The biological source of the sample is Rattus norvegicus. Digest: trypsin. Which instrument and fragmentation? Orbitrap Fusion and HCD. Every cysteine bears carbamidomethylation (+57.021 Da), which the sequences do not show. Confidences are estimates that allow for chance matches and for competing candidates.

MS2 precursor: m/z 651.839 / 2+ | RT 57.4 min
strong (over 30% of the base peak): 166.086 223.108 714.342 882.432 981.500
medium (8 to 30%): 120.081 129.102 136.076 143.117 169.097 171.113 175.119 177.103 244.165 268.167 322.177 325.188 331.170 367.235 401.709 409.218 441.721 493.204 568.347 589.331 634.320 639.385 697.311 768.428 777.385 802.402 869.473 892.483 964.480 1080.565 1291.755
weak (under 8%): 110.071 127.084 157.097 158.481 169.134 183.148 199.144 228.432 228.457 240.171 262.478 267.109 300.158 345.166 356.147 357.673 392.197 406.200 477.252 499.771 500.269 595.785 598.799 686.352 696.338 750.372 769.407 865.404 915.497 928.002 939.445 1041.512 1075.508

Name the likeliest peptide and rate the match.
KDENQVPAVVGF - 99%

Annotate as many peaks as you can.
| m/z | ion |
|---|---|
| 120.081 | immonium F |
| 129.102 | int. VG-CO |
| 143.117 | int. AV-CO |
| 157.097 | int. VG |
| 166.086 | y1+ |
| 169.097 | int. PA |
| 171.113 | int. AV |
| 199.144 | int. VV |
| 223.108 | y2+ |
| 268.167 | int. VPA |
| 322.177 | y3+ |
| 325.188 | int. QVP |
| 356.147 | b3-NH3+ |
| 357.673 | b6++ |
| 367.235 | int. VPAV |
| 406.200 | b7++ |
| 441.721 | b8++ |
| 589.331 | y6+ |
| 686.352 | a6+ |
| 696.338 | b6-H2O+ |
| 697.311 | b6-NH3+ |
| 714.342 | b6+ |
| 865.404 | b8-NH3+ |
| 882.432 | b8+ |
| 964.480 | b9-NH3+ |
| 981.500 | b9+ |
| 1080.565 | b10+ |